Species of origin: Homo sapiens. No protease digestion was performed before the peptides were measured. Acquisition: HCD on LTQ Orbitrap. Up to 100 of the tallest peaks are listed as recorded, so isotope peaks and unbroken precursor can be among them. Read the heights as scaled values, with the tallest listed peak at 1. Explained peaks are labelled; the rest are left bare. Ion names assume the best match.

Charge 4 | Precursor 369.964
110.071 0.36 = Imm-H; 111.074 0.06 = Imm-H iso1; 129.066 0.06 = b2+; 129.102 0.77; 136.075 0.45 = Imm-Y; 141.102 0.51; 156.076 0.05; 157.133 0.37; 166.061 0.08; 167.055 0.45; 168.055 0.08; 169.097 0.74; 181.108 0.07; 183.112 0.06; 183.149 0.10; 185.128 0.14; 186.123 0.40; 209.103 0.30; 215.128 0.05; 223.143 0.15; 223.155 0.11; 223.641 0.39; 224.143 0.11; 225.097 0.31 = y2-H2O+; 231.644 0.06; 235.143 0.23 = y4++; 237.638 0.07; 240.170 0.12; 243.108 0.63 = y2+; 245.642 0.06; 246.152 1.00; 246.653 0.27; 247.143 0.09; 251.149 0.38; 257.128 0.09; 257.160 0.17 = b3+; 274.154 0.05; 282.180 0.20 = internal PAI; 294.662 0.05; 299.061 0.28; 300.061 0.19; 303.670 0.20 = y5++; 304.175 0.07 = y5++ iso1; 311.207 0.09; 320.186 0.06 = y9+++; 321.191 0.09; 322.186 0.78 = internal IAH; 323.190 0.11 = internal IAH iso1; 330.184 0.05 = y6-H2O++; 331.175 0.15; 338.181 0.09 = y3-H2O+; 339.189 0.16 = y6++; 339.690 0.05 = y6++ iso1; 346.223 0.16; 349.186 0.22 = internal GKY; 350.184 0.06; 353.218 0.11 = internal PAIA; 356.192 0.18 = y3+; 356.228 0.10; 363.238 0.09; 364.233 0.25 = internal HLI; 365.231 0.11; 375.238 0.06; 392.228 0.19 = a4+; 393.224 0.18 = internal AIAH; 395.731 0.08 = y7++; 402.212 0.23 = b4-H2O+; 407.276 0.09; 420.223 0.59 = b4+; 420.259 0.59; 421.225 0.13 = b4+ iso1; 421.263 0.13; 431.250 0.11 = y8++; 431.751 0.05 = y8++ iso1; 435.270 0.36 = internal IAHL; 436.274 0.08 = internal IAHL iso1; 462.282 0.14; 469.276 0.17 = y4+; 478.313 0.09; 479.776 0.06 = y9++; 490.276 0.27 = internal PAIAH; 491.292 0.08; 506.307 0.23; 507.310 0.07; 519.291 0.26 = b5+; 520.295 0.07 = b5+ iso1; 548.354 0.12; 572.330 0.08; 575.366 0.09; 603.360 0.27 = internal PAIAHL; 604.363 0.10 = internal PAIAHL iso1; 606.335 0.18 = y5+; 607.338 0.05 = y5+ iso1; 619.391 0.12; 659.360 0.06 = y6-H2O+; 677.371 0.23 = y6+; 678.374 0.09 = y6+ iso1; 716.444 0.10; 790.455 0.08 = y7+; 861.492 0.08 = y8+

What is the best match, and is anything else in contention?
AGKYVPAIAHLIHS, 0.99

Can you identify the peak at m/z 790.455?
For m/z 790.455, the assignment is y7+: the last 7 residues (IAHLIHS), charge 1+.

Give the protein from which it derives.
Probable serine carboxypeptidase CPVL (CPVL, Q9H3G5), residues 206 to 219.

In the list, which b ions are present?
b2, b3, b4 and b5.

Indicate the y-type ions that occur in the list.
y2, y3, y4, y5, y6, y7, y8 and y9.